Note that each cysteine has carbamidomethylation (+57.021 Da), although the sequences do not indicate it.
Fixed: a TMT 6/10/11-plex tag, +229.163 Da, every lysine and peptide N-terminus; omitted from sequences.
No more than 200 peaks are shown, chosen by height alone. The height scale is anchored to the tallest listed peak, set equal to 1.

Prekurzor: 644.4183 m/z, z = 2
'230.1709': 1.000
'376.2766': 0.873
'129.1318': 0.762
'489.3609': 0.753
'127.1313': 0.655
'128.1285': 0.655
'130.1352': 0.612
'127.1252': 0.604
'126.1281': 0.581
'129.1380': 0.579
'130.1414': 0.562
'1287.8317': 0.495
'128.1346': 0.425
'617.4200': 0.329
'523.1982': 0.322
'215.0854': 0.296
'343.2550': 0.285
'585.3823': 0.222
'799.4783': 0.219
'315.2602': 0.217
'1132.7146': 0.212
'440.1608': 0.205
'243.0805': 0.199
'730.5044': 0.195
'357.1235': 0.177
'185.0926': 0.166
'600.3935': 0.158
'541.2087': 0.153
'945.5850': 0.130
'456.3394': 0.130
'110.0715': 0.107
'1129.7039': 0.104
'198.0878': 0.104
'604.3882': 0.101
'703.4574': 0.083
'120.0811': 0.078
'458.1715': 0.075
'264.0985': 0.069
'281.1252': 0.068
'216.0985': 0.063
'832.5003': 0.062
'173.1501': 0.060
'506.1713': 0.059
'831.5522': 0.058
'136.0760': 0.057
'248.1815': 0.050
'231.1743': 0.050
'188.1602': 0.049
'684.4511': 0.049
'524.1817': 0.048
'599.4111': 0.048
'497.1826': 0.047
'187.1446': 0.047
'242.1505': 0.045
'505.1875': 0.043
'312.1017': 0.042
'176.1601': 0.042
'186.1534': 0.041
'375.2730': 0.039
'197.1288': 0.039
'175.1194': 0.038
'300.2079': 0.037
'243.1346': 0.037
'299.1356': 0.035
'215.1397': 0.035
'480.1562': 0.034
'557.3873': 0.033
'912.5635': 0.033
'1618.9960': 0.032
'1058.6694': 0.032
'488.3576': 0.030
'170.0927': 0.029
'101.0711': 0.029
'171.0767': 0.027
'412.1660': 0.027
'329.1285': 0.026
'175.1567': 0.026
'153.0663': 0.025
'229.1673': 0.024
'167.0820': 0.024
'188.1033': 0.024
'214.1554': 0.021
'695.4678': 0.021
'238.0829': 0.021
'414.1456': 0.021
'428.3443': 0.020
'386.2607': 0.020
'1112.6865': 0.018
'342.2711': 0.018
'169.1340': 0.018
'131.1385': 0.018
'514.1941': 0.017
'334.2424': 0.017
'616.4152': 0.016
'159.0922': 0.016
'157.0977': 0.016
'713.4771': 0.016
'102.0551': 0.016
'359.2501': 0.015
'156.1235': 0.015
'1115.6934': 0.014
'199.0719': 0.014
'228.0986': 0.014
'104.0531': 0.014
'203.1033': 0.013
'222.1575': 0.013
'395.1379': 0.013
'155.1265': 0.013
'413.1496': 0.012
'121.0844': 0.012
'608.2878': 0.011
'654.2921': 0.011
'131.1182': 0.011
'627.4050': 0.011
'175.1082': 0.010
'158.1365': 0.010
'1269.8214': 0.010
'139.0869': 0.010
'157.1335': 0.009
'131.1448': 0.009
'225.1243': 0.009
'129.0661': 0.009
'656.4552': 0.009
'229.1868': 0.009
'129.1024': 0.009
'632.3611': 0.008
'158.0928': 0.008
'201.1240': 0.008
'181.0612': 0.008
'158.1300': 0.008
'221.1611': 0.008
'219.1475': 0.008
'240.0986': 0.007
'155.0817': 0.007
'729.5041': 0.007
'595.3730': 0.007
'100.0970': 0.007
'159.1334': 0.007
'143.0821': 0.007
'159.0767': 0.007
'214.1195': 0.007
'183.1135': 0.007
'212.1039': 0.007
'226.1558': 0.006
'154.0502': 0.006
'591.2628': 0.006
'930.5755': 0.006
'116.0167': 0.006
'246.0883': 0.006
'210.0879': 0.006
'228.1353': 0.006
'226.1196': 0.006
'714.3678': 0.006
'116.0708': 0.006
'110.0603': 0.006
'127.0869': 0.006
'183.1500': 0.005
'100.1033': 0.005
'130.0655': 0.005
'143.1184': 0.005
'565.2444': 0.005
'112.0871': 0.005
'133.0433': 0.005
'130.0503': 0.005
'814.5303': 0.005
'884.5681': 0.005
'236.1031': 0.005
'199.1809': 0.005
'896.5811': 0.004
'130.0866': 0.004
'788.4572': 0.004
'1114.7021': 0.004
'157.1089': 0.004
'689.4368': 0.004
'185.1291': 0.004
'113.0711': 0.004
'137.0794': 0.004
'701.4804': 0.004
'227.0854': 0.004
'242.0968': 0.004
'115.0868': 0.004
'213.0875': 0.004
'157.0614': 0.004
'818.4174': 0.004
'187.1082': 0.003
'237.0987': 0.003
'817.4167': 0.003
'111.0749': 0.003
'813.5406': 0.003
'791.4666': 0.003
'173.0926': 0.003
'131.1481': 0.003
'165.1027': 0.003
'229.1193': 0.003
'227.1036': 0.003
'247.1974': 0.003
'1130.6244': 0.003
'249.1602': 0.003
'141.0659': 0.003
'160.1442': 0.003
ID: LLEVDLK
Conf.: 0.60
Runners-up: ILEVDLK (prob. 0.35)
The I/L forms fit the peaks equally well.
Precursor neutral mass: 1286.822 Da
Peak identities, taking the likeliest candidate: 230.1709 -> intact tag, 376.2766 -> y1, 129.1318 -> reporter, 489.3609 -> y2, 127.1313 -> reporter, 128.1285 -> reporter, 130.1352 -> reporter, 127.1252 -> reporter, 126.1281 -> reporter, 129.1380 -> reporter, 130.1414 -> reporter, 1287.8317 -> prec, 128.1346 -> reporter, 343.2550 -> b1, 585.3823 -> b3, 799.4783 -> b5, 315.2602 -> a1, 945.5850 -> y6, 456.3394 -> b2, 604.3882 -> y3, 703.4574 -> y4, 832.5003 -> y5, 231.1743 -> intact tag 13C, 684.4511 -> b4, 557.3873 -> a3, 912.5635 -> b6, 428.3443 -> a2, 131.1385 -> reporter, 102.0551 -> imm E, 359.2501 -> y1-17, 131.1448 -> reporter, 656.4552 -> a4, 884.5681 -> a6, 131.1481 -> reporter

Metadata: Taxonomy: Homo sapiens. The sample: strain: iPSC line with NKX2-1 GFP and SFTPC tdTomato reporters; material: iPSC-derived alveolar epithelial type 2 cells; genotype: doxycycline-inducible KRAS G12D in AAVS1; extract: whole proteome; tmt mix: doxycycline vs vehicle. enzyme=trypsin. Note that the instrument was Q Exactive HF-X. Peaks come from MaxQuant's processed lists, in which most multiply charged fragments are given as 1+.